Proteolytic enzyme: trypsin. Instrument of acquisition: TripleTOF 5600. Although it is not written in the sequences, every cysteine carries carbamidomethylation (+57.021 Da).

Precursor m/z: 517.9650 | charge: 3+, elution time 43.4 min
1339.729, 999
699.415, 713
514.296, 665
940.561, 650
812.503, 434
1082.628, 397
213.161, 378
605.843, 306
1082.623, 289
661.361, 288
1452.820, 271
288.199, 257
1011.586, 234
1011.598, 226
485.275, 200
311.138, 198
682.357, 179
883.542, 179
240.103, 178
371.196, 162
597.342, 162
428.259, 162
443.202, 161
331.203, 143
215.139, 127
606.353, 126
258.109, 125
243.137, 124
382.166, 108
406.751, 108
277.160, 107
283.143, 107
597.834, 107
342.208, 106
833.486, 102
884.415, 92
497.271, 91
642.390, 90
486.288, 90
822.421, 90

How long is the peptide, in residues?
A total of 15 residues.

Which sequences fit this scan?
- VLEQAAGALGKPELR (very strong, 99%)

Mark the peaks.
b2 (213.161), int(EQ) (258.109), y2 (288.199), b3 (342.208), y7 2+ (406.751), y4-NH3 (497.271), y4 (514.296), y12-NH3 2+ (597.342), y12 2+ (605.843), y5 (642.390), y13-H2O 2+ (661.361), y6 (699.415), y7 (812.503), y8 (883.542), y9 (940.561), y10 (1011.598), y11 (1082.628), y13 (1339.729), y14 (1452.820)

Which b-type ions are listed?
b2 and b3.

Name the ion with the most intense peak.
m/z: 1339.729 | Ion: y13 | Description: the last 13 residues (EQAAGALGKPELR), charge 1+

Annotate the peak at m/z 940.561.
The ion y9 gives the peak at m/z 940.561; it corresponds to the last 9 residues (GALGKPELR), charge 1+.